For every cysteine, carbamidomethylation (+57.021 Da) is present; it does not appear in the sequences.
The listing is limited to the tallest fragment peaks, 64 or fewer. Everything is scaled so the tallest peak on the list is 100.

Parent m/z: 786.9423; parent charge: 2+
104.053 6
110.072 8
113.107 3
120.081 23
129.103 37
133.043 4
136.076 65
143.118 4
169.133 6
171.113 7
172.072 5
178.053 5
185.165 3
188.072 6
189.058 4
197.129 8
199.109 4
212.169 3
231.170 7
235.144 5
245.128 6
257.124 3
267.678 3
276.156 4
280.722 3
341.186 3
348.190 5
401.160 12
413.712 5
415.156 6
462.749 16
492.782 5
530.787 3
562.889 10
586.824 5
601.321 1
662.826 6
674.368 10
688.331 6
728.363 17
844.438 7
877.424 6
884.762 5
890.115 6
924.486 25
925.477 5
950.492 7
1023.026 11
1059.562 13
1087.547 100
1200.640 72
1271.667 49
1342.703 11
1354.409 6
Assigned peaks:
m/z 231.170: y2 +VL
m/z 728.363: b8
m/z 924.486: b10 +PV
m/z 462.749: b10^2
m/z 1087.547: b11 +Y
m/z 1200.640: b12 +L
m/z 1271.667: b13 +A
m/z 1342.703: b14 +A
m/z 143.118: internal AV-28
m/z 169.133: internal PV-28
m/z 171.113: internal AV
m/z 197.129: internal PV
m/z 257.124: internal GAGA
m/z 348.190: internal YLA
m/z 136.076: Y immonium
Proposed sequence: SERVGAGAPVYLAAVL (prob. 90%)
Molecular formula: C71H117N19O21; Calculated monoisotopic mass: 1571.8671 Da; Precursor error: +1.8 ppm; Explained intensity: 59%; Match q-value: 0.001; Precursor neutral mass: 1571.870 Da; Stretches of unproven order: S1-A8, P9-V10, V15-L16

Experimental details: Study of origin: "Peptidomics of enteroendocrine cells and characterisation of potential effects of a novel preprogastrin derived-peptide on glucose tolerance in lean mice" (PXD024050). Organism of origin: Mus musculus. Proteolytic digestion was not part of the sample preparation. Instrument of acquisition: Q Exactive.